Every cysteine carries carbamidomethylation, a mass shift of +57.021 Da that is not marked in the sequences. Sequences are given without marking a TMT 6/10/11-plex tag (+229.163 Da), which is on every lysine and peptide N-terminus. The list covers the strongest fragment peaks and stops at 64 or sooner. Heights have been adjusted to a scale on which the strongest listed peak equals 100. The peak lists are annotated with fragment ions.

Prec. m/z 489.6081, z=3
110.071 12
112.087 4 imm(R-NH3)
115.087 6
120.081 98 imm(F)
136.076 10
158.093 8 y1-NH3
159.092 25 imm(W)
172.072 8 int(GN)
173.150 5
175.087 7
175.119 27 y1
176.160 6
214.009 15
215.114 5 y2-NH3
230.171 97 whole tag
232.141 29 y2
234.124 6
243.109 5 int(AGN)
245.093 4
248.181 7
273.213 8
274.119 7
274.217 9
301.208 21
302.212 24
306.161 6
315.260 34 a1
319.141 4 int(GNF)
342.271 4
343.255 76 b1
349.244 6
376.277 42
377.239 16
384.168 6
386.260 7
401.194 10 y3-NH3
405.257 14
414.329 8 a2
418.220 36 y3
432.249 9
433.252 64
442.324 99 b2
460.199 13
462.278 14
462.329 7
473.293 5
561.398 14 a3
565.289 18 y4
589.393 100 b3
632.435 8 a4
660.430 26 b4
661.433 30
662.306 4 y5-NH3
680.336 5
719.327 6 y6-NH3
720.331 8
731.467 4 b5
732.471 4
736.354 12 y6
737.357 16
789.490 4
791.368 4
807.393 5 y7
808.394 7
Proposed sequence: IVFAAGNFWGR (99%)
Formula: C68[13C]4H104N17[15N]O15
Matched intensity: 64%
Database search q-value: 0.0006
Protein: Ornithine aminotransferase, mitochondrial (OAT, P04181)
Position in protein: 170-180
Species: Homo sapiens
Observed mass: 1465.802 Da
Order not fixed by the main ion series: G6-N7

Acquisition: The sample under study is from Homo sapiens. Sample details: strain: iPSC line with NKX2-1 GFP and SFTPC tdTomato reporters; material: iPSC-derived alveolar epithelial type 2 cells; genotype: doxycycline-inducible KRAS G12D in AAVS1; extract: whole proteome; tmt mix: doxycycline vs vehicle. Digestion: trypsin. Instrument of acquisition: Q Exactive HF-X. These are deconvoluted peaks, so an ion of higher charge, the precursor included, can appear at its 1+ m/z.